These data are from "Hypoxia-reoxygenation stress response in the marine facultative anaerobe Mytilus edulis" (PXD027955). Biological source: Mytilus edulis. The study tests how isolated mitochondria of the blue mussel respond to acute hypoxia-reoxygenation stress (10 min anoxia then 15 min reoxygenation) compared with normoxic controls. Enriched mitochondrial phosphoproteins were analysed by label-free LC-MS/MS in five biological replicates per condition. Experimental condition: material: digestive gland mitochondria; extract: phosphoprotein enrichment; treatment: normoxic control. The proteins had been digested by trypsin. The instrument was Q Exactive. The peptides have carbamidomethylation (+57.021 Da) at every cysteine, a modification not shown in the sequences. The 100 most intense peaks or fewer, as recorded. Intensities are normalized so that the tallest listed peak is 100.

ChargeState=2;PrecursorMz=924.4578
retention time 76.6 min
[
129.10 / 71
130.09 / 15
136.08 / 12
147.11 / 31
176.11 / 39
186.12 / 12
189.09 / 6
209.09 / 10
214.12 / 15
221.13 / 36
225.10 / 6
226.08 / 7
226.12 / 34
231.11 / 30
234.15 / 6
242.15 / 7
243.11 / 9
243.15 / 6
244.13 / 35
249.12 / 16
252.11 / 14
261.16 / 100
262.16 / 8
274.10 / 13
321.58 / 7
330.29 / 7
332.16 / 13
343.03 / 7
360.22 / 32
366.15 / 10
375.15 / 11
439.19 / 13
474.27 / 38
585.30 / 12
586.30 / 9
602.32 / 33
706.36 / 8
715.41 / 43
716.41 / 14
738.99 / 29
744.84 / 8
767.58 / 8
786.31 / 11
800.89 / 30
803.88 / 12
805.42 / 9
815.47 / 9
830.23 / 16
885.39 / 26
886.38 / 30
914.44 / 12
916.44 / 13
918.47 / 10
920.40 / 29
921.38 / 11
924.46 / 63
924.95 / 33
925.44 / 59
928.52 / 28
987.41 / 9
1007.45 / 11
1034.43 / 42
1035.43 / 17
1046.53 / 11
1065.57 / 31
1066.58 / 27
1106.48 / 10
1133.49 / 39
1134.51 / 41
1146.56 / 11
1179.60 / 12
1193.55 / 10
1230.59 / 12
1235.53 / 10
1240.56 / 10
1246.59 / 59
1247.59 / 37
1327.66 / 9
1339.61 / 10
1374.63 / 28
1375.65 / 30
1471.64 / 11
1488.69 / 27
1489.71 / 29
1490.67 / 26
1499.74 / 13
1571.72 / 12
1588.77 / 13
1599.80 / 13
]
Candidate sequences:
  FTTGDFNHNVLQNVNK | 99%
Formula: C81H122N24O26
Theoretical neutral mass: 1846.8962 Da
Precursor error: +2.6 ppm
Share of listed intensity explained: 63%
Bond coverage: 11 of 15
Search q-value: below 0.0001
Protein match: ATPeV1D (MEDL_53094, A0A8S3UEZ0)
Location: 74-89
Precursor neutral mass: 1846.901 Da
Fragment ions: y1 at 147.11 | y2 at 261.16 | y3 at 360.22 | y4 at 474.27 | y5 at 602.32 | y6 at 715.41 | y8 at 928.52 | y9 at 1065.57 | y10 at 1179.60 | y14 at 1599.80 | b2 at 249.12 | b8 at 920.40 | b9 at 1034.43 | b10 at 1133.49 | b11 at 1246.59 | b12 at 1374.63 | b13 at 1488.69 | b13++ at 744.84 | y1-H2O at 129.10 | y1-NH3 at 130.09 | y2-H2O at 243.15 | y2-NH3 at 244.13 | y5-NH3 at 585.30 | b2-H2O at 231.11 | b3-H2O at 332.16 | b13-NH3 at 1471.64 | a2 at 221.13 | precursor++ at 924.46 | NV-CO internal at 186.12 | NV internal at 214.12 | LQ internal at 242.15 | QN internal at 243.11 | NH internal at 252.11 | TGD internal at 274.10 | NHN internal at 366.15 | TTGD internal at 375.15 | y2 13C at 262.16 | y5-NH3 13C at 586.30 | y6 13C at 716.41 | precursor++ 13C at 924.95 | b9 13C at 1035.43 | y9 13C at 1066.58 | b11 13C at 1247.59 | b13 13C at 1489.71